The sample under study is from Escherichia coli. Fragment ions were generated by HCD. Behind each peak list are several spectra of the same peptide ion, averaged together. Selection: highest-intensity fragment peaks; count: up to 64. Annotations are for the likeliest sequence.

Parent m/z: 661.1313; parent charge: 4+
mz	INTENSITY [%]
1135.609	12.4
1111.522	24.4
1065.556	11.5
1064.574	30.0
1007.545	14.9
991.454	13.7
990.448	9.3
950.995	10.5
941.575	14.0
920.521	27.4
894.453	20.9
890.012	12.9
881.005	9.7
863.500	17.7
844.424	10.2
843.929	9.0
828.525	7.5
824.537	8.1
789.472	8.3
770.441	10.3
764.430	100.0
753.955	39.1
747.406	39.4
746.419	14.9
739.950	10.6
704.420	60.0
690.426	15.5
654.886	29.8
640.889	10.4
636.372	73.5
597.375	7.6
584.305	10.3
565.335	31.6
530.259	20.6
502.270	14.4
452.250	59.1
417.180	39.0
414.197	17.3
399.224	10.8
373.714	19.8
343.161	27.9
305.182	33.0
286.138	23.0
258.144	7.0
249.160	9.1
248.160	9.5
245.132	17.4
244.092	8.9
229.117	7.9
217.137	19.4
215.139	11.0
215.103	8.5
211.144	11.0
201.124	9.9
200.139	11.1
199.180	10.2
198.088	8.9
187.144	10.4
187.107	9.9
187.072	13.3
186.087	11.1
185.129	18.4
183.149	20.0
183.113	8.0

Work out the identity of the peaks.
internal-AI at 185.129, a(2) at 187.107, b(2) at 215.103, internal-DQ at 244.092, y(2) at 248.160, y(3) at 305.182, b(3) at 343.161, y(7)-H2O 2+ at 373.714, b(4) at 414.197, y(4) at 452.250, y(5) at 565.335, b(6) at 584.305, y(6) at 636.372, b(14) 2+ at 654.886, b(15) 2+ at 704.420, y(7)-H2O at 746.419, y(7)-NH3 at 747.406, b(16) 2+ at 753.955, y(7) at 764.430, b(17) 2+ at 789.472, y(8) at 863.500, b(20)-H2O 2+ at 881.005, b(20) 2+ at 890.012, y(9) at 920.521, y(10) at 1007.545, y(11) at 1064.574, y(12) at 1135.609

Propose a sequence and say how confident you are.
VDQAGLKKLGAAGVVVAGSGVQAIFGTK
Conf.: confident

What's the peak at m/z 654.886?
The ion observed at m/z 654.886 is b(14) 2+. It represents the first 14 residues (VDQAGLKKLGAAGV), charge 2+.

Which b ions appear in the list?
b2, b3, b4, b6, b14, b15, b16, b17 and b20.

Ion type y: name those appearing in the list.
y2, y3, y4, y5, y6, y7, y8, y9, y10, y11 and y12.